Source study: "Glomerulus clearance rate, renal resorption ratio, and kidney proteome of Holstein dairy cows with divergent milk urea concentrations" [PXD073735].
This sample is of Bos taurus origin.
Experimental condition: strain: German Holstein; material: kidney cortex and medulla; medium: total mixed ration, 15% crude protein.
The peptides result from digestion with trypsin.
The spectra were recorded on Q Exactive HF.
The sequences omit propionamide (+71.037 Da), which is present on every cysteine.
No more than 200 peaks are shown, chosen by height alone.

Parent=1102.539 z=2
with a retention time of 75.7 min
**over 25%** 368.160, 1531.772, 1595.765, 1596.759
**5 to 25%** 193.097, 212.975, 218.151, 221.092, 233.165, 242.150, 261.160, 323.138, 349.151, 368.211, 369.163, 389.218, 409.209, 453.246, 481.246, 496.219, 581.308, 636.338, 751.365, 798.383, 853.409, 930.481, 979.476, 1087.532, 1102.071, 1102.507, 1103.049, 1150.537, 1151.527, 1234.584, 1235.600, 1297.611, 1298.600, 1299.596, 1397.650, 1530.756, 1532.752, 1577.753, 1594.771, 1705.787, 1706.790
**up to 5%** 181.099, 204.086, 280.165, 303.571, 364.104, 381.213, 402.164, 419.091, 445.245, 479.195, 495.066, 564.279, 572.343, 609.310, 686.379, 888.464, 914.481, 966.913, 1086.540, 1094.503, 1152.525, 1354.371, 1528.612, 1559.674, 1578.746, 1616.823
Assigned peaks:
m/z 218.151: y2 +AK
m/z 636.338: y6
m/z 751.365: y7 +D
m/z 979.476: y9 +VQ(deam)
m/z 1094.503: y10 +D
m/z 1151.527: y11 +G
m/z 1298.600: y12 +F
m/z 1397.650: y13 +V
m/z 1595.765: y15 +PT
m/z 798.383: y15^2+
m/z 221.092: b2 +GY
m/z 368.160: b3 +F
m/z 481.246: b4 +I
m/z 609.310: b5 +Q
m/z 572.343: y6-CH4SO
m/z 1087.532: y11-CH4SO
m/z 1531.772: y15-CH4SO
m/z 1577.753: y15-H2O
m/z 1706.790: y16-NH3
m/z 853.409: y16-H2O^2+
m/z 888.464: b8-H2O
m/z 193.097: a2
m/z 453.246: a4
m/z 581.308: a5
m/z 233.165: internal FI-CO
m/z 242.150: internal IQ
m/z 261.160: internal FI
m/z 389.218: internal FIQ
m/z 445.245: internal PTVF
m/z 369.163: b3 M+1
m/z 1152.525: y11 M+1
m/z 1299.596: y12 M+1
m/z 1578.746: y15-H2O M+1
m/z 1596.759: y15 M+1
Top candidate: GYFIQPTVFGDVQ(deam)DGM(ox)TIAK
P(correct): 0.98
Molecular formula: C100H150N22O32S
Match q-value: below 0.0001
Protein: Aldehyde dehydrogenase, mitochondrial (ALDH2, P20000)
Protein positions: 398-417